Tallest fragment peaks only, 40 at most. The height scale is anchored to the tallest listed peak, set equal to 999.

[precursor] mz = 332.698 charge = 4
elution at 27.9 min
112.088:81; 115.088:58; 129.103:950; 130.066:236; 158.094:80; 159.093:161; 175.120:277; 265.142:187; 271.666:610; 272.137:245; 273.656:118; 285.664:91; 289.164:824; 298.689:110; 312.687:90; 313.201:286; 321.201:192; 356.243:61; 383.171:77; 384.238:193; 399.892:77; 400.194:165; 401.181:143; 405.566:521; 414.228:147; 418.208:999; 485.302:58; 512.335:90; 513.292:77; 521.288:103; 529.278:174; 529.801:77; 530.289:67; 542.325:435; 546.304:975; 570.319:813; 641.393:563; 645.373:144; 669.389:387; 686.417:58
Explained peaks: 175.120 = y1 +R, 289.164 = y2 +N, 418.208 = y3 +E, 546.304 = y4 +K, 273.656 = y4²⁺, 645.373 = y5 +V, 529.801 = y8²⁺ +RAW, 405.566 = y10³⁺ +GV, 158.094 = y1-NH3, 272.137 = y2-NH3, 400.194 = y3-H2O, 401.181 = y3-NH3, 529.278 = y4-NH3, 265.142 = y4-NH3²⁺, 521.288 = y8-NH3²⁺, 313.201 = int. GVR, 384.238 = int. GVRA, 414.228 = int. RAW, 112.088 = imm(R-NH3), 159.093 = imm(W)
Possible peptides:
1. LGVRAWVKENR (confidence 0.99)
Modified residues: none | Explained intensity: 54% | Bond coverage: 7 of 10 | Source protein: 3-hydroxyanthranilate 3,4-dioxygenase (HAAO, P46952)

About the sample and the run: The origin of the sample is Homo sapiens. Proteins were cut into peptides with trypsin. The experiment used HCD for fragmentation.